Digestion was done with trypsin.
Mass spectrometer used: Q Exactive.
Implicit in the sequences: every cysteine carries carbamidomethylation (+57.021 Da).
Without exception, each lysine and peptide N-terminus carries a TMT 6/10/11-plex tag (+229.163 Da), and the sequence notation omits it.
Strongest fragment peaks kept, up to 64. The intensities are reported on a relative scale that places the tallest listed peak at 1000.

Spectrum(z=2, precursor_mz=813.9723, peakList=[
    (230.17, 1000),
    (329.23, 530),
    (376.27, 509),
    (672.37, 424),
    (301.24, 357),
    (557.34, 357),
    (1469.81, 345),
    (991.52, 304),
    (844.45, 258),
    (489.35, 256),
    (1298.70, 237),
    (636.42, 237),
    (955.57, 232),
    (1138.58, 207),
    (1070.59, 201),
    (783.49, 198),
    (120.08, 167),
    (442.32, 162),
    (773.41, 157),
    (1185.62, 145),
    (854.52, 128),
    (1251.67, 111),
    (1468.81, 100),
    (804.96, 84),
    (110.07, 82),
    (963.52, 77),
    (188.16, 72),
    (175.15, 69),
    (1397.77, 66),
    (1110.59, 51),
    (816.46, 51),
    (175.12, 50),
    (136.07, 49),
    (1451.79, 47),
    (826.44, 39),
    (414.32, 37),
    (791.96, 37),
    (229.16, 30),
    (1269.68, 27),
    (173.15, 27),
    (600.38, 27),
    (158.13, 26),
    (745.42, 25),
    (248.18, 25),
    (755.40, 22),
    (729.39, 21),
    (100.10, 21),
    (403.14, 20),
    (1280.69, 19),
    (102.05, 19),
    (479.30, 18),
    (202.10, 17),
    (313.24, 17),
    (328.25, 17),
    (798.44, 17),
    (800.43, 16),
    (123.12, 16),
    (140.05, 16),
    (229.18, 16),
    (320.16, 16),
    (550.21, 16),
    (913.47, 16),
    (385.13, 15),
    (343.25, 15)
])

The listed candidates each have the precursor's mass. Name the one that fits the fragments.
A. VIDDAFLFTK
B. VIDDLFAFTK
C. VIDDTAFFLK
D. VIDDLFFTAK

C. The number of matched b and y ions is 10 for A, 10 for B, 18 for C and 10 for D.

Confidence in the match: 0.99
Peak annotations:
m/z 376.27: y1
m/z 489.35: y2
m/z 636.42: y3
m/z 783.49: y4
m/z 854.52: y5
m/z 955.57: y6
m/z 1070.59: y7
m/z 1185.62: y8
m/z 1298.70: y9
m/z 329.23: b1
m/z 442.32: b2
m/z 557.34: b3
m/z 672.37: b4
m/z 773.41: b5
m/z 844.45: b6
m/z 991.52: b7
m/z 1138.58: b8
m/z 1251.67: b9
m/z 1280.69: y9-H2O
m/z 755.40: b5-H2O
m/z 826.44: b6-H2O
m/z 301.24: a1
m/z 414.32: a2
m/z 745.42: a5
m/z 816.46: a6
m/z 963.52: a7
m/z 1110.59: a8
m/z 804.96: p-H2O(2+)
m/z 320.16: int. TAF
m/z 403.14: int. DDTA
m/z 120.08: immonium F
m/z 230.17: whole tag